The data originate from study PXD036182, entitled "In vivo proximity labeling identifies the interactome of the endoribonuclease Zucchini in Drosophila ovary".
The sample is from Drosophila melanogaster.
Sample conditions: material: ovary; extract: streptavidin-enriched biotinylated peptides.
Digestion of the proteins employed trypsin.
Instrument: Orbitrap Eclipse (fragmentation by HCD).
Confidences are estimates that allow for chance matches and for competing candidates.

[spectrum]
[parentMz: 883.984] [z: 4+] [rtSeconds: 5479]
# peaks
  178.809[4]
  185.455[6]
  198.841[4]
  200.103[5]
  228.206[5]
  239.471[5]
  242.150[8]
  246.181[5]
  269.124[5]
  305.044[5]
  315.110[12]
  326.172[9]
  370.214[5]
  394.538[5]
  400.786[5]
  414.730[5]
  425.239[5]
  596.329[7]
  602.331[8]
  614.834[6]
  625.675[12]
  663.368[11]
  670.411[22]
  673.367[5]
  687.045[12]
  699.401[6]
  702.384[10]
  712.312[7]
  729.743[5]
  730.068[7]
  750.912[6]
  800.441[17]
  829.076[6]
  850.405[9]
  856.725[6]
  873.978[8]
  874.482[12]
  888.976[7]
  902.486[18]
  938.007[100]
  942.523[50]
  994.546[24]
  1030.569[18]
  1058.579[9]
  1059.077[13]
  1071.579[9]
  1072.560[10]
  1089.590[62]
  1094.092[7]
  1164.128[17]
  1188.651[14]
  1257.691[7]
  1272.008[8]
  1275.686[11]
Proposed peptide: GDDHTKPVPK(+57.02)LVVGVFGAIAGAASVFGNTPLDVVK
Confidence: 25%
Peak assignments:
internal AGA	200.103
internal GAI	242.150
y2	246.181
internal PLD	326.172
internal PLDV	425.239
b18+++	625.675
b19+++	663.368
y6	670.411
b20+++	687.045
b22+++	729.743
b14++	750.912
b15++	800.441
b8	850.405
b16++	873.978
b16++ 13C	874.482
b17++	902.486
b18++	938.007
y9	942.523
b19++	994.546
b21++	1058.579
b21++ 13C	1059.077
y10-H2O	1071.579
y10-NH3	1072.560
y10	1089.590
b22++	1094.092
b24-H2O++	1164.128
y11	1188.651
y12-H2O	1257.691
y12	1275.686